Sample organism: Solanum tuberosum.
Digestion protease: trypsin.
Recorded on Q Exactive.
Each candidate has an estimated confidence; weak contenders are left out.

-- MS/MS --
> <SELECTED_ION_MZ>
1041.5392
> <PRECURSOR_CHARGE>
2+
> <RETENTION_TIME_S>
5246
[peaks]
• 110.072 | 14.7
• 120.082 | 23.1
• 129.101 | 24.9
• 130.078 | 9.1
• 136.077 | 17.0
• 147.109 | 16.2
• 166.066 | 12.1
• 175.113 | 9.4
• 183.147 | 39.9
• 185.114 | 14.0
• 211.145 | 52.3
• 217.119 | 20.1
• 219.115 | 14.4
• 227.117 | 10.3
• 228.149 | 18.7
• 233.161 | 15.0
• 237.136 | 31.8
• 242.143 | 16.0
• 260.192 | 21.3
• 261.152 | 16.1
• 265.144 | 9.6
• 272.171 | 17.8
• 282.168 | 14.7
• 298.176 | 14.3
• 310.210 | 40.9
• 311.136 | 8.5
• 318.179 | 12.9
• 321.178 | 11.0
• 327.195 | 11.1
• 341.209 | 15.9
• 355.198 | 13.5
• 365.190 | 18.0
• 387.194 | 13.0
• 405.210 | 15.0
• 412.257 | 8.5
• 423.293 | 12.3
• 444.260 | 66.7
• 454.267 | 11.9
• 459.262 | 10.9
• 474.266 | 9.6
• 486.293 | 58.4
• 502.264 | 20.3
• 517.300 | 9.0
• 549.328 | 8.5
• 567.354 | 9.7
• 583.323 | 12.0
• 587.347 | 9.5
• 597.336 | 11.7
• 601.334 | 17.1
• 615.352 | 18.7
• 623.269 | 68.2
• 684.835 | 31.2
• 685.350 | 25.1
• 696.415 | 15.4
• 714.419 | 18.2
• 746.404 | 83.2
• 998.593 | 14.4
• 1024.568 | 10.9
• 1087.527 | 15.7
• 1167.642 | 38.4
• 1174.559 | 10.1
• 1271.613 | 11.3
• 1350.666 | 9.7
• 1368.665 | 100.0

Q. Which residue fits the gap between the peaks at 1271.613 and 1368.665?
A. The observed gap, 97.052, agrees with the residue mass of proline (P), 97.053.

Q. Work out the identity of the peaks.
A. 321.18 y3, 746.40 y8, 1087.53 y11, 1174.56 y12, 1271.61 y13, 1368.67 y14, 684.84 y14++, 318.18 b3, 405.21 b4, 502.26 b5, 615.35 b6, 714.42 b7, 129.10 y1-H2O, 217.12 y2-NH3, 1350.67 y14-H2O, 597.34 b6-H2O, 696.42 b7-H2O, 298.18 SPI internal, 310.21 PIV internal, 355.20 GSPI internal, 623.27 PPSPED internal, 120.08 F immonium

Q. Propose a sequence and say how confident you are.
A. LFGSPIVPPSPEDPATGVSSK (confidence 99%)

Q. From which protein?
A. Alpha/beta hydrolase fold-3 domain-containing protein (KY290_037505, A0ABQ7TZI0), residues 27 to 47.

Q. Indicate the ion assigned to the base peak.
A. m/z 1368.665 = y14; the last 14 residues (PPSPEDPATGVSSK), charge 1+.

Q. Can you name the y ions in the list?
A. y3, y8, y11, y12, y13 and y14.

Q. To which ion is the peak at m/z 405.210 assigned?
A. That's b4 at m/z 405.210, in other words the first 4 residues (LFGS), charge 1+.